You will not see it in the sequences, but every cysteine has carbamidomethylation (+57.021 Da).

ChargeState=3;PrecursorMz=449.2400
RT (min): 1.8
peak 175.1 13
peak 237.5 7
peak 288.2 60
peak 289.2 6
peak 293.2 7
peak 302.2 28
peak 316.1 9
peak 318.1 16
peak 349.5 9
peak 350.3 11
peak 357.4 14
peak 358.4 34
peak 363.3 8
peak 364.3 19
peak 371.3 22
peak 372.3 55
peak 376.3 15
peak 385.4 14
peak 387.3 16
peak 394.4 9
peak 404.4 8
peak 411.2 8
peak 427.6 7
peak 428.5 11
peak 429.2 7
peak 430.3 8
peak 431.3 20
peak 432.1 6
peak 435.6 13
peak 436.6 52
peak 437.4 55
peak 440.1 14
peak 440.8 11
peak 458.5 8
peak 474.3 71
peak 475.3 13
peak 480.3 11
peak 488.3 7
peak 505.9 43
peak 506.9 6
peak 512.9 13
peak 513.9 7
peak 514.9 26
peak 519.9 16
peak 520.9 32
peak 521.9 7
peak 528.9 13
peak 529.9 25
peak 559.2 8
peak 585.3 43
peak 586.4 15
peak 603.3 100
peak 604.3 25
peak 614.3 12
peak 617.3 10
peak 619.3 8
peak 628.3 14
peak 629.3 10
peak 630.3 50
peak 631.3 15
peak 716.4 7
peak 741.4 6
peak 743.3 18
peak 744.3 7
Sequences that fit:
1. WTKVVEETTPR (95%)
Modified residues: none | Intensity explained: 40% | Bonds covered: 4 of 10 | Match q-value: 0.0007 | Order not shown by the fragments: W1-T2, K3-E6, T8-P10
Fragment assignments:
175.1  y1
288.2  b2
293.2  y5-H2O²⁺
302.2  y5²⁺
363.3  b6-H2O²⁺
372.3  b6²⁺
436.6  b7²⁺
474.3  y4
475.3  y4 isotope
528.9  b9-H2O²⁺
529.9  y9²⁺
603.3  y5
604.3  y5 isotope
743.3  b6
744.3  b6 isotope

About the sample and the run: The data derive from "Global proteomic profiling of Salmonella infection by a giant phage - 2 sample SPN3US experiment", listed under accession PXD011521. The study profiles the proteome of Salmonella enterica serovar Typhimurium cells infected with the giant phage SPN3US. It compares them with an uninfected culture at 20 minutes post infection. Each sample's gel lane was cut into six slices that were analysed separately. Proteins were cut into peptides with trypsin. Instrument | LTQ Orbitrap Velos. MS2 resolution: low (0.5 m/z tolerance).